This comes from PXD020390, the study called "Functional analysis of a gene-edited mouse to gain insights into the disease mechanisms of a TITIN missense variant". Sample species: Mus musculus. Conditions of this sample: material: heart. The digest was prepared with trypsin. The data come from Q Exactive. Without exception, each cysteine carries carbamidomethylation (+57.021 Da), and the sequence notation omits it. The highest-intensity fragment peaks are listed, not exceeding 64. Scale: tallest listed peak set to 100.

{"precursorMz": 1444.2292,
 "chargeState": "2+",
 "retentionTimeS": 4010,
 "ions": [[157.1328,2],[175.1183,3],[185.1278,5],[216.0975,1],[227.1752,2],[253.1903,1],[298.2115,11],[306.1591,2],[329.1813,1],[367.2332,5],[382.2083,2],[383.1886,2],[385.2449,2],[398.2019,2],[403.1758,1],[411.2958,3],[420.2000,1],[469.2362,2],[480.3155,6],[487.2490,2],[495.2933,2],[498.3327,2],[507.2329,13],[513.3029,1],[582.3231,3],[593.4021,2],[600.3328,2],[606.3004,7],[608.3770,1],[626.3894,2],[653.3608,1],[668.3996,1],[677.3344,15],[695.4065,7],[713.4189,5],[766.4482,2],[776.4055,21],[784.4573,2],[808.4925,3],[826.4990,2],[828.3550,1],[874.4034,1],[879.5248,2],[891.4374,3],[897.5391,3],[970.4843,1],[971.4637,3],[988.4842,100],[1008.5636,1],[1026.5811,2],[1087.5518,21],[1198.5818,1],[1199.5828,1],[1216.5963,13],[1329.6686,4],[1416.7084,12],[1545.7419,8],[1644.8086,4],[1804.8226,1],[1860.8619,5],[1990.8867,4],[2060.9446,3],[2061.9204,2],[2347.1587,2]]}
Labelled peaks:
- 175.1183: y1 +R
- 306.1591: y2 +M
- 420.2000: y3 +N
- 507.2329: y4 +S
- 606.3004: y5 +V
- 677.3344: y6 +A
- 776.4055: y7 +V
- 891.4374: y8 +D
- 988.4842: y9 +P
- 1087.5518: y10 +V
- 1216.5963: y11 +E
- 1329.6686: y12 +L
- 1416.7084: y13 +S
- 1545.7419: y14 +E
- 1644.8086: y15 +V
- 1990.8867: y18 +EGC
- 185.1278: b2 +AL
- 298.2115: b3 +L
- 411.2958: b4 +L
- 498.3327: b5 +S
- 626.3894: b6 +Q
- 713.4189: b7 +S
- 826.4990: b8 +L
- 897.5391: b9 +A
- 1026.5811: b10 +E
- 403.1758: y3-NH3
- 874.4034: y8-NH3
- 970.4843: y9-H2O
- 971.4637: y9-NH3
- 1198.5818: y11-H2O
- 1199.5828: y11-NH3
- 480.3155: b5-H2O
- 608.3770: b6-H2O
- 695.4065: b7-H2O
- 808.4925: b8-H2O
- 879.5248: b9-H2O
- 1008.5636: b10-H2O
- 157.1328: a2
- 216.0975: int(SQ)
- 227.1752: int(LL)
- 329.1813: int(LSQ)
- 383.1886: int(PDVA)
Putative IDs:
- ALLLSQSLAEGCVESLEVPDVAVSNMR	very strong
Formula: C122H207N33O43S2 | Matched intensity: 87% | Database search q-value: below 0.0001 | Protein match: Titin (Ttn, A2ASS6) | Position in protein: 3925-3951 | Protein's organism: Mus musculus | Order taken from the database: A1-L2, G11-C12